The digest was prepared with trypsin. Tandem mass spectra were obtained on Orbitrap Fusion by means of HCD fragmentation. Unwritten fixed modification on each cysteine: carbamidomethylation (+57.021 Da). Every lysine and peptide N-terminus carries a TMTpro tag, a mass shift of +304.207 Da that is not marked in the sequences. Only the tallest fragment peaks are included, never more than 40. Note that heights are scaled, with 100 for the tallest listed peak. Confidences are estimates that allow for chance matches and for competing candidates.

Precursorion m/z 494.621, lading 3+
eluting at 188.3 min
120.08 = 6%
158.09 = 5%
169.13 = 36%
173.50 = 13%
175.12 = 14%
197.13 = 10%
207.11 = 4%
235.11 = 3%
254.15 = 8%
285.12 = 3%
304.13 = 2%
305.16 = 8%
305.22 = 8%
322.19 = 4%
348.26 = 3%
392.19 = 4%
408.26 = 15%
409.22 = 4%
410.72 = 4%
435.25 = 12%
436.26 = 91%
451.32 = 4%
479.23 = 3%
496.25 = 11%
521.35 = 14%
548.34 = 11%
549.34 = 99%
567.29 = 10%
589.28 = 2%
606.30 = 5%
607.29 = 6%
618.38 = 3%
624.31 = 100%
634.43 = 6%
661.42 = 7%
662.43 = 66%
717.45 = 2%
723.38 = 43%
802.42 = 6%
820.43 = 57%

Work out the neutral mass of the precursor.
By the relation M = (m/z − 1.00728) × 3, M is 1480.841 Da.

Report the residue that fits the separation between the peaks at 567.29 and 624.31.
The step is 57.02; glycine (G) has residue mass 57.02 and matches it.

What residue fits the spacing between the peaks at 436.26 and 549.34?
Difference 113.08, in line with leucine or isoleucine (L/I) (residue mass 113.08).

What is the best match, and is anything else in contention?
MILPVGASSFR
P(correct): 0.99

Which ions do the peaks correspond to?
* 120.08 = immonium F
* 158.09 = y1-NH3
* 169.13 = int PV-CO
* 175.12 = y1
* 197.13 = int PV
* 207.11 = int SF-CO
* 235.11 = int SF
* 254.15 = int PVG
* 305.16 = y2-NH3
* 305.22 = whole tag
* 322.19 = y2
* 392.19 = y3-NH3
* 408.26 = a1
* 409.22 = y3
* 410.72 = y8²⁺
* 436.26 = b1
* 479.23 = y4-NH3
* 496.25 = y4
* 521.35 = a2
* 549.34 = b2
* 567.29 = y5
* 606.30 = y6-H2O
* 607.29 = y6-NH3
* 624.31 = y6
* 634.43 = a3
* 662.43 = b3
* 723.38 = y7
* 802.42 = y8-H2O
* 820.43 = y8

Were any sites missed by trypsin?
Missed cleavages: none.

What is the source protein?
Alpha-enolase (Eno1, P17182), residues 169 to 179 (not unique: other genes encoding it, 1).

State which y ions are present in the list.
y1, y2, y3, y4, y5, y6, y7 and y8.

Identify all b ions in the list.
b1, b2 and b3.